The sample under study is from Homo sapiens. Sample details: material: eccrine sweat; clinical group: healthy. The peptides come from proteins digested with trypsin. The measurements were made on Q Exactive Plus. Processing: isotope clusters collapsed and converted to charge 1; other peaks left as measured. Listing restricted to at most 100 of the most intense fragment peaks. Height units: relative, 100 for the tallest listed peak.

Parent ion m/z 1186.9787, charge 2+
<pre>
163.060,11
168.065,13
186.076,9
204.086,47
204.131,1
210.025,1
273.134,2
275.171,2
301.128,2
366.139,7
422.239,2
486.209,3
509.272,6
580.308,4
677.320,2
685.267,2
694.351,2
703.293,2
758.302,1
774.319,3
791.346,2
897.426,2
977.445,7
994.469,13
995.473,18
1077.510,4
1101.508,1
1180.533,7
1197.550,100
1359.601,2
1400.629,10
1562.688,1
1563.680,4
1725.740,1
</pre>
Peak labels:
ion	m/z
y2	204.131
y3	275.171
y4	422.239
y5	509.272
y6	580.308
y7	694.351
b2	301.128
b4	486.209
b7	791.346
y7-NH3	677.320
b7-NH3	774.319
a2	273.134
HexNAc-2H2O oxonium	168.065
HexNAc-H2O oxonium	186.076
HexNAc oxonium	204.086
HexHexNAc oxonium	366.139
Y0	994.469
Y1	1197.550
Y2	1400.629
Y3	1562.688
Assignment: NWN(+1378.48)ASFAGK [good]
Modified residues: an N-glycan of composition HexNAc2Hex6 on N3
Calculated mass: 2371.9425 Da
Precursor mass error: +0.1 ppm
Intensity explained: 79%
From protein: Carboxypeptidase A4 (CPA4, Q9UI42)
Precursor neutral mass: 2371.943 Da